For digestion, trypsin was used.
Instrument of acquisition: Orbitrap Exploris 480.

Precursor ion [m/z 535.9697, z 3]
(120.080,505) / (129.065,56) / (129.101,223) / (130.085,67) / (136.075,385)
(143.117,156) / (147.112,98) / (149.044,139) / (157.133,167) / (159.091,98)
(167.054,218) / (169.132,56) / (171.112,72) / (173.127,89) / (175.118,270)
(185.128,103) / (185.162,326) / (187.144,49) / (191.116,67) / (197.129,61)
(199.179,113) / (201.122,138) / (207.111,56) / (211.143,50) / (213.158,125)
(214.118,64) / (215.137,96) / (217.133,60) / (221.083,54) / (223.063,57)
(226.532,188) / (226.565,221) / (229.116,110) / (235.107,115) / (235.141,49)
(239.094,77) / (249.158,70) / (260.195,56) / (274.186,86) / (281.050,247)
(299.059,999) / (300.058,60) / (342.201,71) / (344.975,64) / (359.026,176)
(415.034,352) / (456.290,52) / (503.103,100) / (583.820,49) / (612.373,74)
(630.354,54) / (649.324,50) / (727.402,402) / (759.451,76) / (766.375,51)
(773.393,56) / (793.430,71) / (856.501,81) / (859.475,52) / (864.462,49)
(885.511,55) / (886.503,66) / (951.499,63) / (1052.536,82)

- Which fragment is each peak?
  175.118 (y1), 274.186 (y2), 630.354 (y6), 727.402 (y7), 864.462 (y8), 951.499 (y9), 1052.536 (y10), 213.158 (b2), 185.162 (a2)

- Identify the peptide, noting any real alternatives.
  VIDLLTSHPGLGEVR
Estimated confidence: firm, 99%
Not ruled out: none found

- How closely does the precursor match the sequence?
  The calculated m/z is 535.9701, so the error is -0.8 ppm.

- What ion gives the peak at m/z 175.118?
  It is y1 at m/z 175.118: the last residue (R), charge 1+.

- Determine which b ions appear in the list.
  b2.

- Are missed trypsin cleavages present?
  There are none.